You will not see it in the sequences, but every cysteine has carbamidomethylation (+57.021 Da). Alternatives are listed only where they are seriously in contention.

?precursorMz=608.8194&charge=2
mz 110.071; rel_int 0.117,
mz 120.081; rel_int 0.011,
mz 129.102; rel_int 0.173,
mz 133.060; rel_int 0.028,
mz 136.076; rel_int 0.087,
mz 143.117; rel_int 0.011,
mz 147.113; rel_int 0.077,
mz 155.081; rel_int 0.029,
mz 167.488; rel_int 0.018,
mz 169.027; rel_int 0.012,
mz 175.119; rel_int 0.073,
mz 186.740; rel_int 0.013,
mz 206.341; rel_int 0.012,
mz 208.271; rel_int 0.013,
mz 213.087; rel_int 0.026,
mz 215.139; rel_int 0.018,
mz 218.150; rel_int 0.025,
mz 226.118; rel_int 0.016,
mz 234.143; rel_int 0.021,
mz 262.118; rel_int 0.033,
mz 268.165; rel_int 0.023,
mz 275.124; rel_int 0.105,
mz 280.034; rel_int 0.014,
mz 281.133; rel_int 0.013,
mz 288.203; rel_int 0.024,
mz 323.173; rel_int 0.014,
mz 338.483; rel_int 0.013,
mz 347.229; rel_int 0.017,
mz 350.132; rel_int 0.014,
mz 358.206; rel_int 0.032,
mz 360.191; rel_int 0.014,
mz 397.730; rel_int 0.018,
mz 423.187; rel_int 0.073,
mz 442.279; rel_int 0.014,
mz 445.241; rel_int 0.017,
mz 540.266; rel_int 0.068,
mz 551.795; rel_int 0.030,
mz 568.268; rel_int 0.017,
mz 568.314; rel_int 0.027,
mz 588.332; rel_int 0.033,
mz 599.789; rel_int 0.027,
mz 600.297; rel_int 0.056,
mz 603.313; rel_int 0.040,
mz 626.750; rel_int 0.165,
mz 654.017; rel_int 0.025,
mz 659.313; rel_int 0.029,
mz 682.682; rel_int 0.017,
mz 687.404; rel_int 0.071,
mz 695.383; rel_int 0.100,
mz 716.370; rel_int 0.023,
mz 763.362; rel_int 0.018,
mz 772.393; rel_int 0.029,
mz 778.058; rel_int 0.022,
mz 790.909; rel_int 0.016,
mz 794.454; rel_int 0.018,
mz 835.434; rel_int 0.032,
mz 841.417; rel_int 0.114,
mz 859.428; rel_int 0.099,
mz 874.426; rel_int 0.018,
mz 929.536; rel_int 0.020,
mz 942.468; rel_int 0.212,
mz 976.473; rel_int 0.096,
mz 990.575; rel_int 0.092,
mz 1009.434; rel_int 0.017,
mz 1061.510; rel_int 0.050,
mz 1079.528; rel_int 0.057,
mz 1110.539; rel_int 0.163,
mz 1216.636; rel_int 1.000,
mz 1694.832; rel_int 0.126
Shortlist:
1. (pyro)-QDPVVHLSPNK (very strong, 99%)
Elemental formula: C54H85N15O17 | Theoretical neutral mass: 1215.6248 Da | Precursor error: -0.4 ppm | Intensity explained: 48% | Bonds covered: 7 of 10 | Protein match: Signal-induced proliferation-associated 1-like protein 1 (SIPA1L1, O43166) | Species: Homo sapiens
Interpreted peaks: 1216.636 (precursor); 129.102 (y1-18); 110.071 (H immonium); 841.417 (b8-18); 695.383 (y6); 859.428 (b8); 990.575 (y9); 147.113 (y1); 423.187 (b4); 358.206 (y3); 659.313 (b6); 772.393 (b7); 794.454 (y7); 397.730 (y7^2+); 445.241 (y4)

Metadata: Organism of origin: Homo sapiens. Sample conditions: strain: Jurkat T cells with Raji B cells; material: cell lysate; extract: Strep-Tactin affinity purification of PD-1 complexes. enzyme=trypsin. The measurements were made on Orbitrap Fusion Lumos. Charge deconvolution was applied to those fragments whose charge was readable.